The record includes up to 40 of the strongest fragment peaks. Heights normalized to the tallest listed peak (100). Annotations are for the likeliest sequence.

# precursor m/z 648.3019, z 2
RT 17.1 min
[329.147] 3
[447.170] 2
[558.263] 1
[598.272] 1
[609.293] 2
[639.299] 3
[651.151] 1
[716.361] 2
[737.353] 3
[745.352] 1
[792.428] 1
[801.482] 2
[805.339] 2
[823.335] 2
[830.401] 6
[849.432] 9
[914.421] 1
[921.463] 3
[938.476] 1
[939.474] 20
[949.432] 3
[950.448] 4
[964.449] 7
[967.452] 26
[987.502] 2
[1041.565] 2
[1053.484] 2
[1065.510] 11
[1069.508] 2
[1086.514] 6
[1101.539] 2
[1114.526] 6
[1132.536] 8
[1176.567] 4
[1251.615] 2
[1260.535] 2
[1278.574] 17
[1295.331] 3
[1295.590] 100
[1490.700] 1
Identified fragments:
| m/z | ion |
|---|---|
| 329.147 | y2 +FY |
| 849.432 | y6 |
| 964.449 | y7 +D |
| 1065.510 | y8 +T |
| 447.170 | b4 |
| 716.361 | b6 +LR |
| 830.401 | b7 +N |
| 967.452 | b8 +H |
| 1114.526 | b9 +F |
| 949.432 | b8-H2O |
| 950.448 | b8-NH3 |
| 1086.514 | a9 |
| 639.299 | p-H2O 2+ |
| 1295.590 | p |
First choice: TETDLRNHFY, 0.99
Mods: none
Chemical formula: C57H82N16O19
Theoretical neutral mass: 1294.5942 Da
Precursor error: -3.8 ppm
Intensity explained: 68%
From protein: Pre-mRNA-splicing factor RBM22 (RBM22, Q9NW64)
Protein positions: 244-253
Species: Homo sapiens

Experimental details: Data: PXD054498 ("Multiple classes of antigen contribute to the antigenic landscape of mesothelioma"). The sample was taken from Homo sapiens. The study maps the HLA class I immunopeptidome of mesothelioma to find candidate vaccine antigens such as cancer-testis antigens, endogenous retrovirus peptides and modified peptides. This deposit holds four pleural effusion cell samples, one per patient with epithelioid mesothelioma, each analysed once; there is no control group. Sample conditions: material: pleural effusion cells; clinical group: epithelioid malignant pleural mesothelioma; extract: HLA class I peptides (W6/32 immunoprecipitation). The peptides were analyzed without enzymatic digestion. Acquired on Bruker Daltonics timsTOF series.